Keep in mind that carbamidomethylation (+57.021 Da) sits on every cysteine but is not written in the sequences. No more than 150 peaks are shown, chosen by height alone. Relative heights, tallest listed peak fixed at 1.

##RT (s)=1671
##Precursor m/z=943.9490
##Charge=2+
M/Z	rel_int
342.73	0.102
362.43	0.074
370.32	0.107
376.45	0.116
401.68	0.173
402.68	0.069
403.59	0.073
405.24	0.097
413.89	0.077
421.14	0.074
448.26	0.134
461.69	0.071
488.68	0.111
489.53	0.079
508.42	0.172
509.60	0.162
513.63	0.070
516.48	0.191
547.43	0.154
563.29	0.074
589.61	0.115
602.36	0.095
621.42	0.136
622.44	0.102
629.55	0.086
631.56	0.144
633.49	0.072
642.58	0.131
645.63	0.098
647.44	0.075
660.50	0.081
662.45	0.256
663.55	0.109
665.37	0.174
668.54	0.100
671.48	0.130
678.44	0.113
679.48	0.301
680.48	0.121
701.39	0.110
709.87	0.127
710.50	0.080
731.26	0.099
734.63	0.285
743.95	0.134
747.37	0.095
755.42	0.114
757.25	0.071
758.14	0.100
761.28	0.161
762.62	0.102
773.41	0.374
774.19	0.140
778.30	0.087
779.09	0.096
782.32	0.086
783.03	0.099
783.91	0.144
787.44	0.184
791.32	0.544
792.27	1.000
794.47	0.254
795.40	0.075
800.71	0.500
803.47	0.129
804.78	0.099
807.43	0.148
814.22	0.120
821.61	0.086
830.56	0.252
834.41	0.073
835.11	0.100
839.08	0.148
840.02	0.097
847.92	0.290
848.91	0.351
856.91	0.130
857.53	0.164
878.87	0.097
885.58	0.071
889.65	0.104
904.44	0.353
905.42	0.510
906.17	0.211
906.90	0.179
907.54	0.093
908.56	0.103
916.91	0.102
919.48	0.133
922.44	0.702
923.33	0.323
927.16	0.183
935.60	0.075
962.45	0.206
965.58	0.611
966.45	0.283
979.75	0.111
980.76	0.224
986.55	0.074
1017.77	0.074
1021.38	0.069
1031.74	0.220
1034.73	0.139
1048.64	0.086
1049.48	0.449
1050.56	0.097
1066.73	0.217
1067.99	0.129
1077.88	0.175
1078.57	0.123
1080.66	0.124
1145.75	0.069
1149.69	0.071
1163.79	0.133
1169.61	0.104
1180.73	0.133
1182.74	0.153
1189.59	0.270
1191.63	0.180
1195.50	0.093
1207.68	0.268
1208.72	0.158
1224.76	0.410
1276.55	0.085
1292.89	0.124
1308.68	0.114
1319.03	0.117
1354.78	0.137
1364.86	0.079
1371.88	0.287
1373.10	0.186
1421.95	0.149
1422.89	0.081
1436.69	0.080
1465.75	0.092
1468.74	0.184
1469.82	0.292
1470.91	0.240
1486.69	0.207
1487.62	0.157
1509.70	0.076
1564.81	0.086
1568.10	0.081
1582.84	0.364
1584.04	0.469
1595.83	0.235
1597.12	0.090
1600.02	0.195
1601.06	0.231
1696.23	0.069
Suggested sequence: QYSSGRQDGSGTFDLIGV
Estimated confidence: very strong
Competing matches: none in contention
Formula: C80H123N23O30 | Theoretical neutral mass: 1885.8806 Da | Explained intensity: 35% | Cleavages seen: 13 of 17 | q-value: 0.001 | Protein: Secreted protein (SLIV_36430, A0ABN4ELR6) | Protein positions: 408-425 | Taxon: Streptomyces lividans | Neutral mass: 1885.883 Da | Order not fixed by the main ion series: Q1-Y2, G11-T12, I16-G17
Fragment annotation:
mz,ion
922.44,b8
965.58,y10
905.42,b8-NH3
800.71,b15^2
1049.48,b10-NH3
1224.76,b12
1582.84,b15-NH3
904.44,b8-H2O
923.33,b8+i
679.48,b6
1469.82,b14-NH3
966.45,y10+i
1207.68,b12-NH3
662.45,b6-NH3
1470.91,b14-NH3+i
1595.83,y16
1066.73,b10
1486.69,b14
962.45,b9-NH3
516.48,y5
1468.74,b14-H2O
1487.62,b14+i
1421.95,y14
807.43,b7
1354.78,b13-NH3
448.26,b4-H2O
1080.66,y11
680.48,b6+i
908.56,y9
1050.56,b10-NH3+i
821.61,y8
1048.64,b10-H2O
1422.89,y14+i
1364.86,y13
362.43,b3-NH3
885.58,b17^2

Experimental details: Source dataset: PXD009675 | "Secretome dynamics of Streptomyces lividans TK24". Species sampled: Streptomyces lividans TK24. Culture supernatant filtered, proteins precipitated with TCA/acetone; in-solution digestion (MM, MMCAS) or in-gel digestion (NB, Ph); peptides analysed on Orbitrap Q Exactive / LTQ Orbitrap Velos. Sample details: strain: TK24; material: culture supernatant (secretome); medium: minimal medium; time: late-log exponential phase; method: in-solution digestion. The digest was prepared with trypsin. The experiment used CID for fragmentation. Fragments were measured at unit resolution, so match them within 0.5 m/z.